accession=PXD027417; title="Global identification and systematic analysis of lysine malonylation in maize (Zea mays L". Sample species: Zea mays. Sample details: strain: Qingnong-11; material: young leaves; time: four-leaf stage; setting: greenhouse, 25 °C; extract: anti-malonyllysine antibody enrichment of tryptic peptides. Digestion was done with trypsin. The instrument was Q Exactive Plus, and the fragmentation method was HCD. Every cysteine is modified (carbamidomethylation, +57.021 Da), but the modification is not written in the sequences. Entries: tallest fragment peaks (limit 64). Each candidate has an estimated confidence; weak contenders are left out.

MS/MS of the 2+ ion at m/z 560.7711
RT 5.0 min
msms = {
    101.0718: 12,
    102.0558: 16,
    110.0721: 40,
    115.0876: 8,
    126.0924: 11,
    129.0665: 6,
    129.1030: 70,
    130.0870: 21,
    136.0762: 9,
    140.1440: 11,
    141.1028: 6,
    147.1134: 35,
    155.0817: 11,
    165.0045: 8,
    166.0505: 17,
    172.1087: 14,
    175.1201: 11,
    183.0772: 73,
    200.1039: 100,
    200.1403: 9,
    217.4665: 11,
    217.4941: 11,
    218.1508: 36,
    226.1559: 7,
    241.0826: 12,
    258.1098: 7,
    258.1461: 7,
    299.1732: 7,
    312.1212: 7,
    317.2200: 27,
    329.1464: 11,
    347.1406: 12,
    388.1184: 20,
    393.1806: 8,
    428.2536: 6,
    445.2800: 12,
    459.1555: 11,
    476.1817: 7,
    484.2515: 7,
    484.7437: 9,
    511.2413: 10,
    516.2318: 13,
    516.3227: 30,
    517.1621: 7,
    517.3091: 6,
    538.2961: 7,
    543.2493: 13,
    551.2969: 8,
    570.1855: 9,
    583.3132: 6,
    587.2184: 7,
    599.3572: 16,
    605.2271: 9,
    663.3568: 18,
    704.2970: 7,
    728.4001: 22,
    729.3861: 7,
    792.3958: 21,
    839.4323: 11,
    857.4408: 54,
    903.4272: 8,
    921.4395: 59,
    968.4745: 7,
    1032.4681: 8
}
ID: AQEEM(ox)AQVAK
Confidence in the match: confident
Competing matches: -
PTMs: oxidation on M5 | Precursor mass error: +4.1 ppm | Matched intensity: 65% | Backbone bonds with an ion: 8 of 9 | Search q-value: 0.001
Annotated peaks:
147.1134 → y1
218.1508 → y2
317.2200 → y3
445.2800 → y4
663.3568 → y6
792.3958 → y7
921.4395 → y8
200.1039 → b2
329.1464 → b3
605.2271 → b5
129.1030 → y1-H2O
130.0870 → y1-NH3
200.1403 → y2-H2O
428.2536 → y4-NH3
599.3572 → y6-CH4SO
728.4001 → y7-CH4SO
857.4408 → y8-CH4SO
903.4272 → y8-H2O
1032.4681 → y9-NH3
183.0772 → b2-NH3
312.1212 → b3-NH3
587.2184 → b5-H2O
172.1087 → a2
258.1098 → QE internal
299.1732 → AQV internal
347.1406 → M(ox)AQ internal
476.1817 → EM(ox)AQ internal
101.0718 → imm Q
102.0558 → imm E